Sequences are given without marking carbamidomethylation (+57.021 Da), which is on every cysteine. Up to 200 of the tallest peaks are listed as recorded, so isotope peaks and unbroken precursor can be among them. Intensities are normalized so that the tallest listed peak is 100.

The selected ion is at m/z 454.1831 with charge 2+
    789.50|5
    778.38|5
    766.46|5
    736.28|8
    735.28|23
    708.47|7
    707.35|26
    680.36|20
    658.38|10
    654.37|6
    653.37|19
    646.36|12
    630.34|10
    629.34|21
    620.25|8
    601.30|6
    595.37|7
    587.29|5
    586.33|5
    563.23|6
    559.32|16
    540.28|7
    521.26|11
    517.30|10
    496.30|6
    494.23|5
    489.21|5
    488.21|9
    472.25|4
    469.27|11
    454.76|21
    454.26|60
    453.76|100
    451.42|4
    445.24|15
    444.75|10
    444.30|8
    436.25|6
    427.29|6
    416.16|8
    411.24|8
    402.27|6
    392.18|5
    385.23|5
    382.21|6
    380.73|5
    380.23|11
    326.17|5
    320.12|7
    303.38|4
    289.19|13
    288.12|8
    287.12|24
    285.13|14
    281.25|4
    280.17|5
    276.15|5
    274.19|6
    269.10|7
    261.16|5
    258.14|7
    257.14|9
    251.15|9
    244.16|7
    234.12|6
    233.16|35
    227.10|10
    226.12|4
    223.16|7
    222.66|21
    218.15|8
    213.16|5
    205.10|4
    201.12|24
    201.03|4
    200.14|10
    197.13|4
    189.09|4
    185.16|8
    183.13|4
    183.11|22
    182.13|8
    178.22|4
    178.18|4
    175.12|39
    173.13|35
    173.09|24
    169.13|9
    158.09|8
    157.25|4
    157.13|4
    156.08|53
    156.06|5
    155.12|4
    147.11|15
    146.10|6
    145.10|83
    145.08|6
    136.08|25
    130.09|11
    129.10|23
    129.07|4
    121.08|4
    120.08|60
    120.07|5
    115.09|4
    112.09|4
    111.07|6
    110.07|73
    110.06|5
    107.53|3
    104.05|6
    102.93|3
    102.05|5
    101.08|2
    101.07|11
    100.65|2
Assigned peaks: 156.08 -> y1 +H; 287.12 -> y2 +M; 416.16 -> y3 +E; 563.23 -> y4 +F; 620.25 -> y5 +G; 735.28 -> y6 +D; 173.09 -> b2 +TA; 269.10 -> y2-H2O; 145.10 -> a2; 320.12 -> internal DGF; 102.05 -> imm E; 104.05 -> imm M; 110.07 -> imm H; 120.08 -> imm F; 111.07 -> imm H 13C; 121.08 -> imm F 13C; 146.10 -> a2 13C; 288.12 -> y2 13C; 736.28 -> y6 13C
What it could be:
- TADGFEMH, very strong, 99%
Elemental formula: C38H54N10O14S | Cleavages seen: 6 of 7 | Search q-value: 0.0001 | Protein's organism: Homo sapiens | Measured neutral mass: 906.352 Da | Termini: one end was not made by the enzyme | Residues whose order the peaks leave open: T1-A2

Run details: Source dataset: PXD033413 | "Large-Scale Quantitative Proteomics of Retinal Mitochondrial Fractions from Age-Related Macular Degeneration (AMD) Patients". Sample species: Homo sapiens. Conditions of this sample: material: retinal pigment epithelium, organelle-enriched fraction; clinical group: early AMD (Minnesota Grading System stage 2). Protease used: trypsin. Instrument | Orbitrap Fusion Lumos.